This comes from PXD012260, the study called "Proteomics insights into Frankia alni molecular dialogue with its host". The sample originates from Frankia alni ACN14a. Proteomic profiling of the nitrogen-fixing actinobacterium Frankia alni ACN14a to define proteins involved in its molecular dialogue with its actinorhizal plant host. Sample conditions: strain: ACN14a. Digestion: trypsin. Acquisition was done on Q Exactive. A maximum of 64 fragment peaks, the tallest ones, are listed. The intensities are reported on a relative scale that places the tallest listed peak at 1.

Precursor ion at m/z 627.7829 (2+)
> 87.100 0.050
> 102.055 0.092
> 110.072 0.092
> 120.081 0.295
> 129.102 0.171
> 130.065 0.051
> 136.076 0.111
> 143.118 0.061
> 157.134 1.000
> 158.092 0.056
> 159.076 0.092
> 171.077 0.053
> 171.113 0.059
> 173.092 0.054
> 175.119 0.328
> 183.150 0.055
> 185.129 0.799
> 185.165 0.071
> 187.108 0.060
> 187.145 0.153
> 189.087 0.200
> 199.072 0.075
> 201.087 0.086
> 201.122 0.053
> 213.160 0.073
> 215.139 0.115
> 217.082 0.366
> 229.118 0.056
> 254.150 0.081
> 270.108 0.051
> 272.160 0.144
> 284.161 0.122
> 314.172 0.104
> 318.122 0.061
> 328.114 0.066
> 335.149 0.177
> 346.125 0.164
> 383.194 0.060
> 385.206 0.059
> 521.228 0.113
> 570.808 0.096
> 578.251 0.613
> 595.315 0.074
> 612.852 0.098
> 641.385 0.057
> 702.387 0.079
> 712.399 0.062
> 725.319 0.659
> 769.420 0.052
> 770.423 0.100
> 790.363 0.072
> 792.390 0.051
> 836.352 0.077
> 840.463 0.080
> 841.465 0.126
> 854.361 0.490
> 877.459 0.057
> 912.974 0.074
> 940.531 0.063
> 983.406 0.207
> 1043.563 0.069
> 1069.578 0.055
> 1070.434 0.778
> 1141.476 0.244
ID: LASEEFGWC[Carbamidomethyl]R - secure, 99%
PTMs: carbamidomethylation on C9
Molecular formula: C55H79N15O17S
Calculated mass: 1253.5499 Da
Mass error: +1.1 ppm
Cleavages seen: 9 of 9
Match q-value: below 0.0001
Protein: Oxidoreductase (FRAAL5341, Q0REX8)
Residues: 248-257
Observed mass: 1253.551 Da
Interpreted peaks: {"157.134": "a2", "185.129": "b2", "1070.434": "y8", "725.319": "y5", "578.251": "y4", "854.361": "y6", "217.082": "internal-SE", "175.119": "y1", "120.081": "Imm-F", "1141.476": "y9", "983.406": "y7", "189.087": "internal-SE-CO", "335.149": "y2", "346.125": "internal-SEE", "272.160": "b3", "521.228": "y3", "159.076": "internal-AS", "102.055": "Imm-E", "254.150": "b3-H2O", "836.352": "y6-H2O", "199.072": "internal-SE-H2O", "328.114": "internal-SEE-H2O", "318.122": "y2-NH3", "383.194": "b4-H2O", "158.092": "y1-NH3"}